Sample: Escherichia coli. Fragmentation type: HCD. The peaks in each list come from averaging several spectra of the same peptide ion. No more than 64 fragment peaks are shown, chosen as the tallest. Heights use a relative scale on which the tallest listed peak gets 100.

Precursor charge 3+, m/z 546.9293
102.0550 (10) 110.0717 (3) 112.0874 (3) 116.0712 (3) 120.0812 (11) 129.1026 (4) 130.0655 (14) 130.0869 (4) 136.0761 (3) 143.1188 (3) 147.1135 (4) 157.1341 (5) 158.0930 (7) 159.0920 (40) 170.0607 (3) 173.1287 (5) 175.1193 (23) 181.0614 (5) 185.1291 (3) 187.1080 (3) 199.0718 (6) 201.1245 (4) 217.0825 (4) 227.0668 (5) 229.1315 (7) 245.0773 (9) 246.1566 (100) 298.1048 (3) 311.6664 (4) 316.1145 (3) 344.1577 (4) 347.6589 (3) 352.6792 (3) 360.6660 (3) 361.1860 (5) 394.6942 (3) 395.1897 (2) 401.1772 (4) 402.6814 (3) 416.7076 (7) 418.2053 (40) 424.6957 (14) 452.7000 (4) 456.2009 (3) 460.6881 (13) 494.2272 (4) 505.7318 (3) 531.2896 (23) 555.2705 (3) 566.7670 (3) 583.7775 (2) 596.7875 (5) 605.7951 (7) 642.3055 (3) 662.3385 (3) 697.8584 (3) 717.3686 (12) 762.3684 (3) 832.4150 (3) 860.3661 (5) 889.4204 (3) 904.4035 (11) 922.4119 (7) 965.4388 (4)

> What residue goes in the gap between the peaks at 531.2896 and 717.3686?
A residue mass of 186.0793, that of tryptophan (W), matches the observed gap of 186.0790.

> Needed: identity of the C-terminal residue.
Arginine, written R.

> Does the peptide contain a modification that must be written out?
Yes. To be listed: a sodium ion in place of a proton on D9.

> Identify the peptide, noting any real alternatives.
EDALTVVGDWLGDAR + a sodium ion in place of a proton (+21.982 Da) (site open)
Posterior probability: 99%
Could also be: n/a

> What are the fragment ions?
102.0550 is a1, 112.0874 is imm. R-NH3, 157.1341 is int AL-CO, 158.0930 is y1-NH3, 159.0920 is imm. W, 173.1287 is int TV-CO, 175.1193 is y1, 185.1291 is int AL, 201.1245 is int TV, 217.0825 is a2, 227.0668 is b2-H2O, 229.1315 is y2-NH3, 245.0773 is b2, 246.1566 is y2, 298.1048 is b3-H2O, 316.1145 is b3, 344.1577 is y3-NH3, 361.1860 is y3, 401.1772 is y4-NH3, 418.2053 is y4, 456.2009 is y8^2+, 531.2896 is y5, 555.2705 is y10^2+, 596.7875 is y11-H2O^2+, 605.7951 is y11^2+, 662.3385 is y12^2+, 697.8584 is y13^2+, 717.3686 is y6, 904.4035 is b9-H2O, 922.4119 is b9

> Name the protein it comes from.
Fe(3+) dicitrate transport protein FecA (fecA, P13036), residues 112 to 126.

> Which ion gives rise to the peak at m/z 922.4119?
The annotation at m/z 922.4119 is b9, which stands for the first 9 residues (EDALTVVGD), charge 1+.